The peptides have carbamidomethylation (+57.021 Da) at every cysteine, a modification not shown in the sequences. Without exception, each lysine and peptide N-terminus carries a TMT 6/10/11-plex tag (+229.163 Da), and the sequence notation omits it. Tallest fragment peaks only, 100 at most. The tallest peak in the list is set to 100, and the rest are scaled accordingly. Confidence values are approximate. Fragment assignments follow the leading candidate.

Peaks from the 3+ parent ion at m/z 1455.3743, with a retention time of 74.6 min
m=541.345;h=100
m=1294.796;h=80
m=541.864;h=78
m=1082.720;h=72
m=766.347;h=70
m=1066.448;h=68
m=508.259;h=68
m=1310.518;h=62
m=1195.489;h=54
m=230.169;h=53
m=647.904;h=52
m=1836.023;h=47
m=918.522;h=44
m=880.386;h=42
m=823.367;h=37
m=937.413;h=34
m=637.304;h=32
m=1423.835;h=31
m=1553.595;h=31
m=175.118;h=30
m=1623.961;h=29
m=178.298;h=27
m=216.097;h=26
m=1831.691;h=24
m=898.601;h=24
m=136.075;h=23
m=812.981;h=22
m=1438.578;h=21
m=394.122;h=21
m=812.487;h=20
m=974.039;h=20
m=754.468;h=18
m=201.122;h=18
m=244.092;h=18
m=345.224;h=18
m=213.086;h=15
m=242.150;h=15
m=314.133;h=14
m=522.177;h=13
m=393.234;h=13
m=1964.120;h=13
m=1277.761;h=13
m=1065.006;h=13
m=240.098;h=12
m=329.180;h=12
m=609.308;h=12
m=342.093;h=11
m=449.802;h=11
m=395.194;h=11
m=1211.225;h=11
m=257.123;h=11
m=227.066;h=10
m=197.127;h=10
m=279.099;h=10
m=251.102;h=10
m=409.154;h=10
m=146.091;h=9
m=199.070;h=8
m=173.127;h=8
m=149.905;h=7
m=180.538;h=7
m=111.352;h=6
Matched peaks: 541.345 = y5, 1294.796 = y10, 541.864 = y8++, 1082.720 = y8, 766.347 = b4, 1066.448 = b8, 508.259 = b2, 1310.518 = b10, 1195.489 = b9, 230.169 = cleaved tag, 647.904 = y10++, 1836.023 = y15, 918.522 = y15++, 880.386 = b6, 823.367 = b5, 937.413 = b7, 637.304 = b3, 1423.835 = y11, 1553.595 = b12, 175.118 = y1, 1623.961 = y13, 216.097 = int(SQ), 1831.691 = b14, 898.601 = y6, 136.075 = imm. Y, 1438.578 = b11, 394.122 = int(DYD), 812.487 = y13++, 974.039 = y16-NH3++, 754.468 = int(PDAIK), 201.122 = int(LS), 244.092 = int(DQ), 345.224 = y3, 213.086 = int(PD), 242.150 = int(QL), 314.133 = int(PDT), 393.234 = b1, 1964.120 = y16, 1277.761 = y10-NH3, 329.180 = int(LSQ), 609.308 = a3, 449.802 = y6++, 257.123 = int(QQ), 197.127 = int(PV), 279.099 = int(DY), 251.102 = int(DY-CO), 173.127 = int(LS-CO)
Possible identities:
  YDEEGGGEEDQDYDLSQLQQPDTVEPDAIKPVGIR (0.99)
Modified residues: only the fixed ones; Molecular formula: C182[13C]8H293N45[15N]2O70; Calculated monoisotopic mass: 4363.1021 Da; Backbone bonds with an ion: 23 of 34; Measured neutral mass: 4363.101 Da

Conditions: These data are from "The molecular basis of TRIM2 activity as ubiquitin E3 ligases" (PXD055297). The study's record names Homo sapiens and Mus musculus. The sample: method: TMT isobaric labelling, high pH reversed-phase fractionation, nanoLC-MS/MS DDA; fraction: fraction 7. Proteins were digested with trypsin. Peptide fragmentation: HCD.